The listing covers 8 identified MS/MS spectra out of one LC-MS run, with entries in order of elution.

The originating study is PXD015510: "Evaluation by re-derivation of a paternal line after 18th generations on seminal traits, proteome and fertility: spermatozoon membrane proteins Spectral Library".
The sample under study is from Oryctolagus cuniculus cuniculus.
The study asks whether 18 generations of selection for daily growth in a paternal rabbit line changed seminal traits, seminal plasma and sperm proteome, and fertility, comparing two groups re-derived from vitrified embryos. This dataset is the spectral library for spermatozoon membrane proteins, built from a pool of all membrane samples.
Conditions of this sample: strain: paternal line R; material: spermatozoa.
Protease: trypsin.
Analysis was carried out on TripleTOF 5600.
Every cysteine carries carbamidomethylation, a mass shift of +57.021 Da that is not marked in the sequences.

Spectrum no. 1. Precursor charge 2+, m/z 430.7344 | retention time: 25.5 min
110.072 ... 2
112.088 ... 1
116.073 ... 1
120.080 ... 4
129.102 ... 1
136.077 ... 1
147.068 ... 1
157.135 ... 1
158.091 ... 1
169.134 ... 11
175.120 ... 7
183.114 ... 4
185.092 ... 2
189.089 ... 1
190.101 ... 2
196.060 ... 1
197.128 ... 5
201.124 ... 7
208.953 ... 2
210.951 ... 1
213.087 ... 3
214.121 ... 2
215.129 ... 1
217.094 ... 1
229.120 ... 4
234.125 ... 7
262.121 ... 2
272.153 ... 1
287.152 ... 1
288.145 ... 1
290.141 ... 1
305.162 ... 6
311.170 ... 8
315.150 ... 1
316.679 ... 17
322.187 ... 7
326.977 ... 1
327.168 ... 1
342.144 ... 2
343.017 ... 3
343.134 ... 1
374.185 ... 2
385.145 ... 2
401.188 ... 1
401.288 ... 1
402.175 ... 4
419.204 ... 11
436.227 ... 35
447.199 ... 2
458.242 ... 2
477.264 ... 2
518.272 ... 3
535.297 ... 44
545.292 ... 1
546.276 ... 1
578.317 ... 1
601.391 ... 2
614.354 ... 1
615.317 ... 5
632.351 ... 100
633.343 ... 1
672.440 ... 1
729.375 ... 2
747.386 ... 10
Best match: IDPVNFR
Confidence: confident
Elemental formula: C39H61N11O11
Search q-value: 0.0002
Peak assignments: 112.088 (immonium R-NH3), 120.080 (immonium F), 158.091 (y1-NH3), 169.134 (int(PV-CO)), 175.120 (y1), 185.092 (int(DP-CO)), 197.128 (int(PV)), 201.124 (a2), 213.087 (int(DP)), 229.120 (b2), 234.125 (int(NF-CO)), 262.121 (int(NF)), 305.162 (y2-NH3), 311.170 (int(PVN)), 316.679 (y5(2+)), 322.187 (y2), 419.204 (y3-NH3), 436.227 (y3), 458.242 (int(PVNF)), 518.272 (y4-NH3), 535.297 (y4), 615.317 (y5-NH3), 632.351 (y5), 729.375 (y6-H2O), 747.386 (y6)

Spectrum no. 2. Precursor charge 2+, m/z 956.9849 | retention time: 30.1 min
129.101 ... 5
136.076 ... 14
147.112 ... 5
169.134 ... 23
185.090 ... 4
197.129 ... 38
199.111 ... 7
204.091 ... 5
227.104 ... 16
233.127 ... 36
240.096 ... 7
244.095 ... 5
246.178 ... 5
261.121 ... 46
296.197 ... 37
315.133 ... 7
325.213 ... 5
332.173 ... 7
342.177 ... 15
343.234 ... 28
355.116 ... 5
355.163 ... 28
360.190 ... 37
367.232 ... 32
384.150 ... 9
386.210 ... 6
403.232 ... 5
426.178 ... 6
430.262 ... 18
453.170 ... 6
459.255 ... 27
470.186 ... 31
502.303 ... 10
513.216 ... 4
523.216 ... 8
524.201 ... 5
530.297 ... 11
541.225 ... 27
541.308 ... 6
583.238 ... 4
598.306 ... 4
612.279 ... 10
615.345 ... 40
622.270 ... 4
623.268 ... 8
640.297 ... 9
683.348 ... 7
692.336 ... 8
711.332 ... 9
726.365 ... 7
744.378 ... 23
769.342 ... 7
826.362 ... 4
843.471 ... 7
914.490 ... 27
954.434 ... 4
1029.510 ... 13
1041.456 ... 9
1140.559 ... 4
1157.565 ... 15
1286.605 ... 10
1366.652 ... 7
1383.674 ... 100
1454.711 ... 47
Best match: YPVVAPEQDAVEGQSPVK
Confidence: confident
Elemental formula: C85H133N21O29
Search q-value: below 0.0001
Peak assignments: 129.101 (y1-H2O), 136.076 (immonium Y), 147.112 (y1), 169.134 (int(PV-CO)), 185.090 (int(SP)), 197.129 (int(PV)), 227.104 (int(PE)), 233.127 (a2), 246.178 (y2), 261.121 (b2), 296.197 (int(PVV)), 342.177 (b3-H2O), 343.234 (y3), 360.190 (b3), 367.232 (int(PVVA)), 430.262 (y4), 459.255 (b4), 470.186 (int(PEQD)), 502.303 (a5), 530.297 (b5), 541.225 (int(PEQDA)), 541.308 (y5-NH3), 598.306 (y6-NH3), 615.345 (y6), 683.348 (y13-H2O(2+)), 692.336 (y13(2+)), 726.365 (y7-H2O), 744.378 (y7), 843.471 (y8), 914.490 (y9), 1029.510 (y10), 1140.559 (y11-NH3), 1157.565 (y11), 1286.605 (y12), 1366.652 (y13-NH3), 1383.674 (y13), 1454.711 (y14)

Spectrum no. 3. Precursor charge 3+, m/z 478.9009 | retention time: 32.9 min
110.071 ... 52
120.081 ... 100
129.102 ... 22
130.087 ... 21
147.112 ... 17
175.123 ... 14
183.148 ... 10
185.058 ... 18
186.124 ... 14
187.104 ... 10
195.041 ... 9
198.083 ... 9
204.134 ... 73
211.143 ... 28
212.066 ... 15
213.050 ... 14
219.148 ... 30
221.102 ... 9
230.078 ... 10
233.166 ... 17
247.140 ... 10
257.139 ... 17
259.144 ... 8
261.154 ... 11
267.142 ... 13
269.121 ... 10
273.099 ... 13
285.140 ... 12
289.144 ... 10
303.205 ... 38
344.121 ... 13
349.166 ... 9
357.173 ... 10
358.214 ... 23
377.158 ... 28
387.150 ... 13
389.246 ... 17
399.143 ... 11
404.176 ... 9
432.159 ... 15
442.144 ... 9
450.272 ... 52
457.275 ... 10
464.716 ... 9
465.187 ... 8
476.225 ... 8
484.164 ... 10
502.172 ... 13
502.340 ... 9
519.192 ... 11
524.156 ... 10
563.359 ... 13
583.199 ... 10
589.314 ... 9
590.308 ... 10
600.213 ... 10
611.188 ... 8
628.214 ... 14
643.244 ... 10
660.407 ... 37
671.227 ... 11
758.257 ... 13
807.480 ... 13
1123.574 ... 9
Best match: DNNM[+15.9949]HFPLFVGK
Confidence: confident
Elemental formula: C65H95N17O18S
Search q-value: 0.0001
Protein match: Serpin family A member 1 (SERPINA1, A0A5F9CG30)
Peak assignments: 110.071 (immonium H), 120.081 (immonium F), 129.102 (y1-H2O), 130.087 (y1-NH3), 147.112 (y1), 183.148 (int(PL-CO)), 186.124 (y2-H2O), 204.134 (y2), 211.143 (int(PL)), 212.066 (b2-H2O), 213.050 (b2-NH3), 230.078 (b2), 303.205 (y3), 344.121 (b3), 358.214 (int(FPL)), 399.143 (int(NM[+15.9949]H)), 450.272 (y4), 563.359 (y5), 611.188 (b5-NH3), 628.214 (b5), 660.407 (y6), 758.257 (b6-NH3), 807.480 (y7)

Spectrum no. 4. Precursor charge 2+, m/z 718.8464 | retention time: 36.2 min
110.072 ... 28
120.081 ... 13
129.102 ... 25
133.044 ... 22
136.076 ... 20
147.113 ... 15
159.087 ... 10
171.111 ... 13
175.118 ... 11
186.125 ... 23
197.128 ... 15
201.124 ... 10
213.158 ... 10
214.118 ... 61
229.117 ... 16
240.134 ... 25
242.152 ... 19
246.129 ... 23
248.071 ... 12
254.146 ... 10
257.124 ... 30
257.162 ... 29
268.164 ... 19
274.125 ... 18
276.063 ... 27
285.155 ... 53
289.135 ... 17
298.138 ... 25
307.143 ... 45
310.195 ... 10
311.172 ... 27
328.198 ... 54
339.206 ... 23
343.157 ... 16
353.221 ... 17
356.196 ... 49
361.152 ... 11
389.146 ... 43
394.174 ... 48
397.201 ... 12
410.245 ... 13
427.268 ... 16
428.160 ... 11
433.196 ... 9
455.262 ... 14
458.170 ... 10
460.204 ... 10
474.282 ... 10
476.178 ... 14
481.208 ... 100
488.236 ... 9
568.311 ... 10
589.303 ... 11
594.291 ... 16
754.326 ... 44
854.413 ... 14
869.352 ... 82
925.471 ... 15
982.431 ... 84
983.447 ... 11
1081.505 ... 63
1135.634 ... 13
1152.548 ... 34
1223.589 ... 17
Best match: GGVAAVIDCISSCK
Confidence: confident
Elemental formula: C58H101N17O21S2
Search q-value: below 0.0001
Protein match: Sperm-associated antigen 6 (SPAG6, G1TKA8)
Peak assignments: 129.102 (y1-H2O), 133.044 (immonium C(cam)), 147.113 (y1), 186.125 (a3), 201.124 (int(IS)), 213.158 (int(VI)), 214.118 (b3), 229.117 (int(ID)), 242.152 (int(VAA)), 248.071 (int(SC)), 257.162 (a4), 276.063 (int(DC)), 285.155 (b4), 289.135 (y2-H2O), 307.143 (y2), 328.198 (a5), 356.196 (b5), 361.152 (int(CIS)), 389.146 (int(IDC)), 394.174 (y3), 427.268 (a6), 455.262 (b6), 476.178 (int(DCIS)), 481.208 (y4), 594.291 (y5), 754.326 (y6), 869.352 (y7), 982.431 (y8), 1081.505 (y9), 1152.548 (y10), 1223.589 (y11)

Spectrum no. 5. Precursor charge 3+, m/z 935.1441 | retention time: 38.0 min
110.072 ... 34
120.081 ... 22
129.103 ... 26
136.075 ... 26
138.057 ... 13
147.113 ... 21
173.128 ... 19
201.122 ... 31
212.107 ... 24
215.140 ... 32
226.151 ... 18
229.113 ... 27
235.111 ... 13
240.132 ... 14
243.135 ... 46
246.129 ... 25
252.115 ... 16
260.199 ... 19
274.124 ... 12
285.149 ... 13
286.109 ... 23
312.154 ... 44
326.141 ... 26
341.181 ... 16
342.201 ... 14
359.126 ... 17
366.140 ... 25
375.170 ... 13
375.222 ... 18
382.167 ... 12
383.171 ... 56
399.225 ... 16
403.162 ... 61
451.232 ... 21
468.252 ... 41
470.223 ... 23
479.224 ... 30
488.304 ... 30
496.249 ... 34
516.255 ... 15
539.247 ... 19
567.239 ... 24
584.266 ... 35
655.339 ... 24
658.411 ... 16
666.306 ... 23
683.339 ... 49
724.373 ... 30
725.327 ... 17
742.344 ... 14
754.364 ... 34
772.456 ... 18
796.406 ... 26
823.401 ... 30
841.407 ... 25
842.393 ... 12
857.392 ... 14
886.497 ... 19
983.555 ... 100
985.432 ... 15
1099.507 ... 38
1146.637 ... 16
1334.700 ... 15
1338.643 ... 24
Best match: IECIPKDENVASISTYPNNGIIDLK
Confidence: confident
Elemental formula: C122H199N31O42S
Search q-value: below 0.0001
Protein match: Sodium/potassium-transporting ATPase subunit beta-3 (ATP1B3, Q9GLC3)
Peak assignments: 129.103 (y1-H2O), 136.075 (immonium Y), 147.113 (y1), 215.140 (a2), 243.135 (b2), 260.199 (y2), 341.181 (int(PKD)), 342.201 (int(IID)), 375.170 (a3), 375.222 (y3), 399.225 (int(GIID)), 403.162 (b3), 470.223 (int(PKDE)), 488.304 (y4), 496.249 (int(PNNGI)), 516.255 (b4), 584.266 (int(PKDEN)), 658.411 (y6), 683.339 (int(PKDENV)), 724.373 (b6-NH3), 772.456 (y7), 886.497 (y8), 983.555 (y9), 1099.507 (b9), 1146.637 (y10), 1334.700 (y12), 1338.643 (b12-H2O)

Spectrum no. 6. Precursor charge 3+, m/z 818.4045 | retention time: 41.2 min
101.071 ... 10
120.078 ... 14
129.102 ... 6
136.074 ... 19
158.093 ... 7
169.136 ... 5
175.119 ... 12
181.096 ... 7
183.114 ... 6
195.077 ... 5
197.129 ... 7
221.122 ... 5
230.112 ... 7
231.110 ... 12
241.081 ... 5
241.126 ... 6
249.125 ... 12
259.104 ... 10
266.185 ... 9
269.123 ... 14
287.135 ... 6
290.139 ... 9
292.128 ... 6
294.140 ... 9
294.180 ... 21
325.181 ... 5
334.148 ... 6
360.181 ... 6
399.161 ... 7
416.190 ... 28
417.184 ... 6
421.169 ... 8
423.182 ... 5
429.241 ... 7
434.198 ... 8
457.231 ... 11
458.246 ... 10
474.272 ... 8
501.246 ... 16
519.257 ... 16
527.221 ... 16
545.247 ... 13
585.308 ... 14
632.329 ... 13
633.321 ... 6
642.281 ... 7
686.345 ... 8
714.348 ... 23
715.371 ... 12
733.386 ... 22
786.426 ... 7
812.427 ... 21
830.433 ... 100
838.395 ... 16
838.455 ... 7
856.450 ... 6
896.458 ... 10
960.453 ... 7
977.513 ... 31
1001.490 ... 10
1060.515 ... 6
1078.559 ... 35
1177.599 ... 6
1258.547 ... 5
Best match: EFGTQPPVYQEVTFPTLTQDR
Confidence: probable
Elemental formula: C111H165N27O36
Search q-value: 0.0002
Protein match: Leucine rich repeat containing 37A (G1SKG6)
Peak assignments: 101.071 (immonium Q), 120.078 (immonium F), 136.074 (immonium Y), 158.093 (y1-NH3), 175.119 (y1), 197.129 (int(PV)), 230.112 (int(TQ)), 249.125 (a2), 259.104 (b2-H2O), 269.123 (int(GTQ-H2O)), 287.135 (int(GTQ)), 292.128 (int(YQ)), 294.180 (int(PPV)), 417.184 (b4-H2O), 421.169 (int(YQE)), 501.246 (y4-H2O), 519.257 (y4), 632.329 (y5), 642.281 (b6-H2O), 714.348 (int(PPVYQE)), 715.371 (y6-H2O), 733.386 (y6), 812.427 (y7-H2O), 830.433 (y7), 838.395 (b8-H2O), 977.513 (y8), 1001.490 (b9-H2O), 1078.559 (y9), 1177.599 (y10)

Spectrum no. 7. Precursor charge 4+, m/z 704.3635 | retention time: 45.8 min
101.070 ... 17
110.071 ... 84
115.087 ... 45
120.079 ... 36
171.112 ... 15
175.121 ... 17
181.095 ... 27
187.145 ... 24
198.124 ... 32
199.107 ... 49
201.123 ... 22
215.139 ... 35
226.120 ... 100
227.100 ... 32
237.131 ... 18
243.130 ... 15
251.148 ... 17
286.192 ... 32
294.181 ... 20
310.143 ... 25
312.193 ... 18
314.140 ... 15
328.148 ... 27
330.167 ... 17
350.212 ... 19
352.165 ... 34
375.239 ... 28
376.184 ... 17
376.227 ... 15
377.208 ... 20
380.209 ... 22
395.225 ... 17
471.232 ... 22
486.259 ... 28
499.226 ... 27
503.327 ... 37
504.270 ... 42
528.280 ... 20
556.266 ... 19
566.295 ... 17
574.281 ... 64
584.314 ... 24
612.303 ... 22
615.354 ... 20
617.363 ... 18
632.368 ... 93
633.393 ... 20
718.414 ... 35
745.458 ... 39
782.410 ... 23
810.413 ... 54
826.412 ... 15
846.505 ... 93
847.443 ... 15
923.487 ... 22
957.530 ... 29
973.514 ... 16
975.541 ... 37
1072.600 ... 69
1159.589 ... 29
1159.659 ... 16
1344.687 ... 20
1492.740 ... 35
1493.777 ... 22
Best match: SSPQPTLFDVHLFGESPETIESIRK
Confidence: probable
Elemental formula: C126H196N32O41
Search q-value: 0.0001
Protein match: CUB domain-containing protein (LOC103351441, A0A5F9C668)
Peak assignments: 101.070 (immonium Q), 110.071 (immonium H), 120.079 (immonium F), 286.192 (y2-NH3), 328.148 (int(PET)), 376.184 (int(LFD)), 499.226 (int(FDVH)), 503.327 (y4), 528.280 (y9-NH3(2+)), 574.281 (int(PTLFD)), 615.354 (y5-NH3), 632.368 (y5), 745.458 (y6), 846.505 (y7), 957.530 (y8-H2O), 975.541 (y8), 1072.600 (y9), 1159.589 (y20(2+)), 1492.740 (y13)

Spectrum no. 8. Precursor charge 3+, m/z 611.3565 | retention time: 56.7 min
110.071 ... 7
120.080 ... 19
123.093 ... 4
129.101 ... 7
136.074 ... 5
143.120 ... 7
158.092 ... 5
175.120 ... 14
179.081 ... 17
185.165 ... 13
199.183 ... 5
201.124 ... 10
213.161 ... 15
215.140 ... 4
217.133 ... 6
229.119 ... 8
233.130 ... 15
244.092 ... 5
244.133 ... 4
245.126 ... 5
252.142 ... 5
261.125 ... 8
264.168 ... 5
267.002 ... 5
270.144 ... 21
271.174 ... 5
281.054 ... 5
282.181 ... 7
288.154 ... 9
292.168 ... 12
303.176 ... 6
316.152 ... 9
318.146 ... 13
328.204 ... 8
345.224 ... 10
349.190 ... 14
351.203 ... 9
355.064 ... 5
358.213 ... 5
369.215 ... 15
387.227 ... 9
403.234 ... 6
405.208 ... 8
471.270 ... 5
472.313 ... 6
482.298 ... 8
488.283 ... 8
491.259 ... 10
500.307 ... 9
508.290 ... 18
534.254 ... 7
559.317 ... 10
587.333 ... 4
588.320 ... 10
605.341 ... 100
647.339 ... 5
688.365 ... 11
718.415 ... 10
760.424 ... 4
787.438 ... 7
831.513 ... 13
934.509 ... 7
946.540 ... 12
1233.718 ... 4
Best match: VLSSIVSSLDLLPYGLR
Confidence: confident
Elemental formula: C84H142N20O25
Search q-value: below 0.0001
Peak assignments: 136.074 (immonium Y), 158.092 (y1-NH3), 175.120 (y1), 185.165 (a2), 201.124 (int(LS)), 213.161 (b2), 229.119 (int(LD)), 233.130 (int(PY-CO)), 261.125 (int(PY)), 271.174 (y2-NH3), 282.181 (b3-H2O), 303.176 (y5(2+)), 316.152 (int(SLD)), 318.146 (int(PYG)), 328.204 (y3-NH3), 345.224 (y3), 351.203 (y6-NH3(2+)), 369.215 (b4-H2O), 387.227 (b4), 472.313 (a5), 482.298 (b5-H2O), 491.259 (y4-NH3), 500.307 (b5), 508.290 (y4), 588.320 (y5-NH3), 605.341 (y5), 718.415 (y6), 831.513 (y7), 946.540 (y8)